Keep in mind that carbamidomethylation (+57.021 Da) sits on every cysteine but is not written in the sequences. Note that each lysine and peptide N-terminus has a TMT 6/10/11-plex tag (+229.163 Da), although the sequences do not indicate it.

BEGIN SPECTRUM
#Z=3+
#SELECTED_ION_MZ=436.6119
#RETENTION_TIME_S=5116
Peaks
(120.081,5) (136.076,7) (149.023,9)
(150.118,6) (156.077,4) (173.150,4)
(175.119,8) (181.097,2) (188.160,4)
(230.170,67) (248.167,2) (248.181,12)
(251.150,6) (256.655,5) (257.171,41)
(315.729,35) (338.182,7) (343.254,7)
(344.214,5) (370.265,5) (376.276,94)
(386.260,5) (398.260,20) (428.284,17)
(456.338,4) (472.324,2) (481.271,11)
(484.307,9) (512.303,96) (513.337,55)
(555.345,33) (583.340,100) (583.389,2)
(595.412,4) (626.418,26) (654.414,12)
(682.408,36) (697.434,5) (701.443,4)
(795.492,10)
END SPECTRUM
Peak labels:
- y1, 376.28
- y2, 513.34
- y2++, 257.17
- y3, 626.42
- b2, 398.26
- b3, 512.30
- b4, 583.34
- b5, 682.41
- b6, 795.49
- a2, 370.27
- a3, 484.31
- a4, 555.35
- p++, 654.41
- internal LH, 251.15
- cleaved tag, 230.17
Putative peptide: PANAVLHK, 0.99
Modifications: only the fixed ones
Molecular formula: C54[13C]8H104N14[15N]2O14
Monoisotopic mass: 1306.8127 Da
Backbone bonds with an ion: 6 of 7
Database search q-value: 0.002
Measured neutral mass: 1306.814 Da

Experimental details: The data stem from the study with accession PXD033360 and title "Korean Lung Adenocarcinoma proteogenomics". The biological material was derived from Homo sapiens. Recorded for this sample: material: lung tissue; clinical group: never-smoker lung adenocarcinoma without EGFR or ALK alteration; extract: tryptic peptides, high-pH reversed-phase fraction, global proteome; fraction: 12. Peptides were produced with trypsin as the protease. Recorded with HCD fragmentation (instrument: Q Exactive).